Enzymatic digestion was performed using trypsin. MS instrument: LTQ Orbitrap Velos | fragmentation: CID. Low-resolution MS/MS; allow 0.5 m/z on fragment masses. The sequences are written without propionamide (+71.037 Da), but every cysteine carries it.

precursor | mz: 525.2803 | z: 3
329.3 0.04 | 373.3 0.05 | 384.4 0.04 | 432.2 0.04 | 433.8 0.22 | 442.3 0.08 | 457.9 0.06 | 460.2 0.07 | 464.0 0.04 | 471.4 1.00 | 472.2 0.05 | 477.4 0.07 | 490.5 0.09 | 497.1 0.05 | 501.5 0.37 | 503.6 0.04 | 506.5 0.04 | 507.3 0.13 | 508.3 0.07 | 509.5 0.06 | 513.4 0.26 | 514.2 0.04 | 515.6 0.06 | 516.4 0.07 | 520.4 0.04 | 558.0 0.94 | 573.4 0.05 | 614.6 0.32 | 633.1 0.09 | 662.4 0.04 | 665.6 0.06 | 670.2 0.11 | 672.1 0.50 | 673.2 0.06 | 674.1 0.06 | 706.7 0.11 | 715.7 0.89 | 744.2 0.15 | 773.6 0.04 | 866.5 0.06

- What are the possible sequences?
  SGSDIISFHIEALGK
Probability: 0.99

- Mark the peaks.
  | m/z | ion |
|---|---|
| 384.4 | y7++ |
| 457.9 | y8++ |
| 501.5 | y9++ |
| 558.0 | y10++ |
| 614.6 | y11++ |
| 672.1 | y12++ |
| 715.7 | y13++ |
| 744.2 | y14++ |
| 460.2 | b5 |
| 573.4 | b6 |
| 706.7 | y13-H2O++ |
| 490.5 | y14-H2O+++ |
| 442.3 | b5-H2O |